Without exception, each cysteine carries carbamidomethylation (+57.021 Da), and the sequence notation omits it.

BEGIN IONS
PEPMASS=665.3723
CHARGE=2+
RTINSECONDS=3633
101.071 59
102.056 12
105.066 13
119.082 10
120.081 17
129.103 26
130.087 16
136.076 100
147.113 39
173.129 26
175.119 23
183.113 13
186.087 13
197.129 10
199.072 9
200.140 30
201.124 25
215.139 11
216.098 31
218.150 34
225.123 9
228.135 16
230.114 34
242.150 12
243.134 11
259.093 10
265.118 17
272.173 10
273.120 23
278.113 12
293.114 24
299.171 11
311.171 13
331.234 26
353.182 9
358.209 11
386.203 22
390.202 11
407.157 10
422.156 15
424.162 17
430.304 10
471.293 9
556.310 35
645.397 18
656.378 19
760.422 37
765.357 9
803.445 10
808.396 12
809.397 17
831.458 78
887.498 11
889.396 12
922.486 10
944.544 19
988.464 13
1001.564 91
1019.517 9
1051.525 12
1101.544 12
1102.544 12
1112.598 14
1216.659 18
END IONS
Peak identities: y1 (147.113); y2 (218.150); y3 (331.234); y4 (430.304); y6 (645.397); y7 (760.422); y8 (831.458); y9 (944.544); y10 (1001.564); y12 (1216.659); b2 (201.124); b4 (386.203); b11 (1112.598); y1-H2O (129.103); y1-NH3 (130.087); y2-H2O (200.140); y11-H2O++ (556.310); b2-H2O (183.113); b3-H2O (311.171); a2 (173.129); a4 (358.209); int. QG (186.087); int. SQ (216.098); int. GLA (242.150); int. SQG (273.120); int. QGL (299.171); imm. Q (101.071)
Likeliest peptide: ISQGLADNTVIAK
Estimated confidence: 99%
Alternatives: none
Mods: none
Chemical formula: C57H100N16O20
Precursor error: +0.1 ppm
Bonds covered: 11 of 12
From protein: Threonine--tRNA ligase 1, cytoplasmic (TARS1, P26639)
Stretches of unproven order: N8-T9

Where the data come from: The sample was taken from Homo sapiens. Recorded for this sample: material: saliva; clinical group: healthy; fraction: 8. Method used for fragmentation: HCD.